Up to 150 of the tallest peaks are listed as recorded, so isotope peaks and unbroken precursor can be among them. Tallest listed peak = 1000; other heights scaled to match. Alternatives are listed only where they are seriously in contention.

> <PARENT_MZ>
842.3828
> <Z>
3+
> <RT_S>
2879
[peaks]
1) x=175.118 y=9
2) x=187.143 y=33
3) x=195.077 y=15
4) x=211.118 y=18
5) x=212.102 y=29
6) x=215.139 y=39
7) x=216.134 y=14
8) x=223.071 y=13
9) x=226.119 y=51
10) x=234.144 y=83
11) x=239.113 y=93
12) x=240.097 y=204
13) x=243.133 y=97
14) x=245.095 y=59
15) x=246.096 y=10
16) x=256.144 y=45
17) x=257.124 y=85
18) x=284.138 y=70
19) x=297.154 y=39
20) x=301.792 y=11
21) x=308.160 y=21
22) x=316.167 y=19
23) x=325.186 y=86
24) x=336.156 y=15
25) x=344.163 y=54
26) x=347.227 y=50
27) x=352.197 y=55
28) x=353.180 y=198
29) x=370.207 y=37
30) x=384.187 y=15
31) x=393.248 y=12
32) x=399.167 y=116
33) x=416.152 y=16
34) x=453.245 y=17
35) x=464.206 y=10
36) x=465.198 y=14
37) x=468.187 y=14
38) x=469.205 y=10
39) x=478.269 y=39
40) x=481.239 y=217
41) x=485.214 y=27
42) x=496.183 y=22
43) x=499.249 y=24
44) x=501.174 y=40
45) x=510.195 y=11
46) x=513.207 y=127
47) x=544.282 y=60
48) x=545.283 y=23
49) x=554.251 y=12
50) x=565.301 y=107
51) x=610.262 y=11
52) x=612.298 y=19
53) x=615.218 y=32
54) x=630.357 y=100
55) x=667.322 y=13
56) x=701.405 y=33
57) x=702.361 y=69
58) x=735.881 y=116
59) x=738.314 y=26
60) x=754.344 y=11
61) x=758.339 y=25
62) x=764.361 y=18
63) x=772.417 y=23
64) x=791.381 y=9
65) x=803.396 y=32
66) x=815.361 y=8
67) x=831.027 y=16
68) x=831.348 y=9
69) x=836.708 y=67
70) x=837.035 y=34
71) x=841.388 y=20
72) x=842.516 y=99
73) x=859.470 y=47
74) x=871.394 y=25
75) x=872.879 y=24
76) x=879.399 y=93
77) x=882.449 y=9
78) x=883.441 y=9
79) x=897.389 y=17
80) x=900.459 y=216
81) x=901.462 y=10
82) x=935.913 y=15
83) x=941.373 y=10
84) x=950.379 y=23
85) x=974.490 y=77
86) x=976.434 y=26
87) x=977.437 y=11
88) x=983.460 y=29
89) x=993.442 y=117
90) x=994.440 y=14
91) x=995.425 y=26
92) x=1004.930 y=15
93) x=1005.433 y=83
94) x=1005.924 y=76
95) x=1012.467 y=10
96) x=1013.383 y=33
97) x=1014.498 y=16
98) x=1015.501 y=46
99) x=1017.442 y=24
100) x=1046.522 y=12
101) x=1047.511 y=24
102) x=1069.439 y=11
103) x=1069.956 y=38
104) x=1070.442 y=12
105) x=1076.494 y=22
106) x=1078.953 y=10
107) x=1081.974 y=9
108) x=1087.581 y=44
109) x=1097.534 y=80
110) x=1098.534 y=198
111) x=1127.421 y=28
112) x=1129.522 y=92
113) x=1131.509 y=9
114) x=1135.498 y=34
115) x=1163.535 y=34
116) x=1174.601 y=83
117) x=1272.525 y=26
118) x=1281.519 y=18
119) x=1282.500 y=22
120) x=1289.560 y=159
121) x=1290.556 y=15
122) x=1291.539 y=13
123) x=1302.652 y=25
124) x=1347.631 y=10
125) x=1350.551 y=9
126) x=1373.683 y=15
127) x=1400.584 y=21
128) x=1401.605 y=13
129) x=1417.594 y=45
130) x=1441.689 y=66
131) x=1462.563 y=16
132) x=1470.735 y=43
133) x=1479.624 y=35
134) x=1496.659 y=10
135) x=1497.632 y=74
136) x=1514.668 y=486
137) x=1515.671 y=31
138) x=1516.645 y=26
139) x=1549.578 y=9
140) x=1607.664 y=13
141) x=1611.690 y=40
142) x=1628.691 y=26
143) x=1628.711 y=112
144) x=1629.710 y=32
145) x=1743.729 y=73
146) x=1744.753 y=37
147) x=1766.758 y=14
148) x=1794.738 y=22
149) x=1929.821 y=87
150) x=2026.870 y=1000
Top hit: QQLEPWDNPQC(+57.02)DNPTHSMLSK
Confidence in the match: 90%
Mods: carbamidomethylation on C11 | Elemental formula: C106H161N31O37S2 | Precursor error: +6.1 ppm | Cleavages seen: 18 of 20 | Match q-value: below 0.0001 | Protein match: Uncharacterized protein (SMACR_07220, A0A8S8ZTA7) | Taxon: Sordaria macrospora | Measured neutral mass: 2524.127 Da
Peak identities:
- y17, 2026.870
- y13, 1514.668
- b4-H2O, 481.239
- y8, 900.459
- b2-NH3, 240.097
- b3-NH3, 353.180
- y11, 1289.560
- internal-PWDN, 513.207
- b8-H2O, 993.442
- internal-PWD, 399.167
- y14, 1628.711
- y5, 565.301
- internal-LE, 243.133
- b2-H2O, 239.113
- b7-H2O, 879.399
- y10, 1129.522
- y16, 1929.821
- b2, 257.124
- y2, 234.144
- y17-NH3++, 1005.433
- y13-NH3, 1497.632
- y15, 1743.729
- internal-PW, 284.138
- y6, 702.361
- parent-NH3+++, 836.708
- b3-H2O, 352.197
- internal-PQ, 226.119
- y3, 347.227
- internal-PW-CO, 256.144
- y12, 1417.594
- y14-NH3, 1611.690
- internal-PQC(+57.02)D, 501.174
- y4, 478.269
- y18-NH3++, 1069.956
- b3, 370.207
- parent-NH3+++ 13C, 837.035
- y7, 803.396
- y14 13C, 1629.710
- internal-PQC(+57.02)DN, 615.218
- y13 13C, 1515.671
- internal-NP, 212.102
- y11-NH3, 1272.525
- internal-PWDNPQ, 738.314
- b4, 499.249
- y12-NH3, 1400.584
- b6-H2O, 764.361
- y9, 1014.498
- internal-WDN, 416.152
- y11 13C, 1290.556
- y17-H2O++, 1004.930
- y2-H2O, 216.134
- b8-H2O 13C, 994.440
- internal-PTHSML, 667.322
- b13-H2O, 1607.664
- y18-H2O++, 1069.439
- internal-PWDNP, 610.262
- y13-H2O, 1496.659
- y8 13C, 901.462
- y8-NH3, 883.441
- y8-H2O, 882.449
Likely interfering peptide: TLPAQSLDSAAPGSLTR (2+, m/z 842.94): y1 175.118, b2 215.139, y6 630.357, y10 974.490, y12 1174.601, y13 1302.652

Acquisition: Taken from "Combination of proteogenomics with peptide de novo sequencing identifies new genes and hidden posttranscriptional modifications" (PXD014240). Derived from Sordaria macrospora. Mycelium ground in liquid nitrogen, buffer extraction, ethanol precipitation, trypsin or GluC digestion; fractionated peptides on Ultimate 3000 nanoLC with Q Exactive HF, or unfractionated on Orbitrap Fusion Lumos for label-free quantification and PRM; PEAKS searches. Experimental condition: strain: R19027 (wild type); genotype: wild type; genome: PRJNA391581; material: mycelium; time: 7 days; medium: BMM liquid medium; method: trypsin digestion, pH 8. The protease here was trypsin.